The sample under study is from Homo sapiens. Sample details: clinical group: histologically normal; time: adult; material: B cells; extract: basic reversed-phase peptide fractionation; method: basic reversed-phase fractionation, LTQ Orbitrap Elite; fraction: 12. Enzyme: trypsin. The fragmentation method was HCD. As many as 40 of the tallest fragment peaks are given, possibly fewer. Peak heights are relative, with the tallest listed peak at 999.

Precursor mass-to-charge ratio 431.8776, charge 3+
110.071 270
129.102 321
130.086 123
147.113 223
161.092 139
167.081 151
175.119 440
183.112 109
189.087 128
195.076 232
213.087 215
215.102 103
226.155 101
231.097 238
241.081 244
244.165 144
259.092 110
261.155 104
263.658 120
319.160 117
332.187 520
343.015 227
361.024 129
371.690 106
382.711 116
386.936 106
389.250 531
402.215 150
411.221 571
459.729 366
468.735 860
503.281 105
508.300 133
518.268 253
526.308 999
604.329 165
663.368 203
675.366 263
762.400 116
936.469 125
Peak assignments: 175.119 y1, 389.250 y3, 526.308 y4, 263.658 y4^2+, 663.368 y5, 332.187 y5^2+, 382.711 y6^2+, 411.221 y7^2+, 936.469 y8, 468.735 y8^2+, 518.268 y9^2+, 259.092 b2, 508.300 y4-H2O, 402.215 y7-H2O^2+, 459.729 y8-H2O^2+, 241.081 b2-H2O, 231.097 a2, 215.102 VD internal, 110.071 imm H
What it could be:
#1 EEVDGTHHTLR, very high, 99%
Molecular formula: C53H84N18O20
Monoisotopic mass: 1292.6109 Da
Error: +0.0 ppm
From protein: Caspase recruitment domain-containing protein 11 (CARD11, Q9BXL7)
Taxon: Homo sapiens
Measured neutral mass: 1292.611 Da
Order taken from the database: T9-L10